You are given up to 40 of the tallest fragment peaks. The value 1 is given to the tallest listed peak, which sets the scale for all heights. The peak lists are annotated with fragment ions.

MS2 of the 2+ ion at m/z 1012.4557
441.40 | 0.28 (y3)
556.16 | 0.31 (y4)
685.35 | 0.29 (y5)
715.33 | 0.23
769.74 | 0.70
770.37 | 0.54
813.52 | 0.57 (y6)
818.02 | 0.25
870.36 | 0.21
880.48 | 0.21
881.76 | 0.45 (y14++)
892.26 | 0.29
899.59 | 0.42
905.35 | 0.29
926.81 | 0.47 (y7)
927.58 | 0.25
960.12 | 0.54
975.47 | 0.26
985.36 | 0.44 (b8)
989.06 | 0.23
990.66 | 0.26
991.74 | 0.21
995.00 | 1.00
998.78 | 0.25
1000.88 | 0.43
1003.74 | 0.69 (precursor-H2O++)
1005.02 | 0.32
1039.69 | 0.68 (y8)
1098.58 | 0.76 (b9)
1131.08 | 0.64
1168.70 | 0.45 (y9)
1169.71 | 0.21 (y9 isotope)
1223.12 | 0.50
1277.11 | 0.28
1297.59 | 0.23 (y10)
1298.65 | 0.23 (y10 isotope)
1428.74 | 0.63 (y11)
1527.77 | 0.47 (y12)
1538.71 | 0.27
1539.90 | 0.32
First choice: DFAYVMEELLQEDEHR [0.99]
Mods: none
Molecular formula: C88H130N22O31S
Backbone bonds with an ion: 11 of 15
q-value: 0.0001
From protein: Fructose-1,6-bisphosphatase class 3 (fbp, A0AAC9W1U4)
Location: 148-163
Protein's organism: Eubacterium limosum
Observed mass: 2022.897 Da
Order not fixed by the main ion series: D1-F2, A3-Y4, E14-R16

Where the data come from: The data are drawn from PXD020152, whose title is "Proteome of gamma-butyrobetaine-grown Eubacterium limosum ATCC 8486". In terms of species, the sample is from Eubacterium limosum. Proteome of Eubacterium limosum grown on gamma-butyrobetaine to identify enzymes for its demethylation. Four biological replicate cultures were analyzed; comparison to lactate-grown cells comes from earlier datasets. Conditions of this sample: strain: ATCC 8486; genome: CP019962.1; material: cells; treatment: gamma-butyrobetaine as growth substrate; dose: 50 mM; medium: defined anaerobic low salt medium. The digesting enzyme was trypsin. Instrument | Orbitrap Fusion. Low-resolution MS/MS; allow 0.5 m/z on fragment masses.